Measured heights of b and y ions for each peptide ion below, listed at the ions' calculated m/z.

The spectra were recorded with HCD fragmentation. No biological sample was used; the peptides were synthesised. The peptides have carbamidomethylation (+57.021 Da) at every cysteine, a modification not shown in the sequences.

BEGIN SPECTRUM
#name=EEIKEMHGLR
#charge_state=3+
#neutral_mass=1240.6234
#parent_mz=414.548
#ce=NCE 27
[175.119:14] y1
[241.645:39] y4(2+)
[259.092:15] b2
[288.203:6] y2
[307.166:38] y5(2+)
[345.224:100] y3
[371.687:21] y6(2+)
[435.734:94] y7(2+)
[482.283:43] y4
[492.276:55] y8(2+)
[500.271:2] b4
[534.263:2] b9(2+)
[556.798:6] y9(2+)
[613.324:20] y5
[629.314:4] b5
[742.366:45] y6
[870.461:4] y7
END SPECTRUM

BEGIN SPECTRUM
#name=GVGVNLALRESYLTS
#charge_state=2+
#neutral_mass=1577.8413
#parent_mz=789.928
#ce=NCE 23
[106.050:1] y1
[157.097:4] b2
[207.098:66] y2
[214.119:10] b3
[313.187:19] b4
[320.182:23] y3
[427.230:5] b5
[483.245:11] y4
[505.293:3] b10(2+)
[540.314:15] b6
[548.809:10] b11(2+)
[570.277:3] y5
[611.351:9] b7
[630.341:43] b12(2+)
[683.372:2] y12(2+)
[686.883:70] b13(2+)
[699.320:4] y6
[711.883:5] y13(2+)
[724.435:10] b8
[737.407:100] b14(2+)
[761.417:42] y14(2+)
[855.421:17] y7
[880.536:11] b9
[968.505:18] y8
[1009.579:10] b10
[1039.542:28] y9
[1096.611:22] b11
[1152.626:10] y10
[1259.674:45] b12
[1266.669:29] y11
[1372.758:39] b13
[1422.759:4] y13
END SPECTRUM

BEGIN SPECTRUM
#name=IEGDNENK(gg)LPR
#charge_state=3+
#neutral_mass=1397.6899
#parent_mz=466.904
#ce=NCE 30
[175.119:11] y1
[243.134:18] b2
[272.172:100] y2
[300.155:1] b3
[314.200:2] y4(2+)
[371.222:2] y5(2+)
[385.256:47] y3
[415.182:2] b4
[435.743:2] y6(2+)
[492.765:6] y7(2+)
[529.225:2] b5
[550.278:6] y8(2+)
[578.789:10] y9(2+)
[627.394:18] y4
[643.310:9] y10(2+)
[658.268:2] b6
[741.437:26] y5
[772.311:3] b7
[870.479:10] y6
[984.522:3] y7
[1014.449:2] b8
END SPECTRUM

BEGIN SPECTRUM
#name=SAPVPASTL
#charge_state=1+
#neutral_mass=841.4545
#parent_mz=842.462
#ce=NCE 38
[132.102:3] y1
[159.076:8] b2
[233.150:13] y2
[256.129:100] b3
[320.182:12] y3
[355.198:9] b4
[391.219:3] y4
[452.250:22] b5
[488.271:64] y5
[587.340:2] y6
[684.393:1] y7
END SPECTRUM

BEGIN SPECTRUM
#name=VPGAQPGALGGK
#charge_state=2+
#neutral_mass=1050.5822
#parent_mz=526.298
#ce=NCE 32
[147.113:2] y1
[197.128:4] b2
[204.134:2] y2
[254.150:2] b3
[261.156:5] y3
[325.187:2] b4
[374.240:3] y4
[453.246:4] b5
[476.764:100] y11(2+)
[502.298:2] y6
[599.351:37] y7
[727.410:3] y8
[798.447:4] y9
[855.468:19] y10
[952.521:6] y11
END SPECTRUM

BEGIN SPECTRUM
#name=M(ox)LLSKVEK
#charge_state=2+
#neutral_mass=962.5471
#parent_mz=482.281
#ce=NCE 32
[147.113:23] y1
[261.127:34] b2
[276.155:19] y2
[352.221:6] y6(2+)
[374.211:26] b3
[375.224:20] y3
[408.763:4] y7(2+)
[503.319:9] y4
[590.351:55] y5
[703.435:100] y6
[816.519:20] y7
END SPECTRUM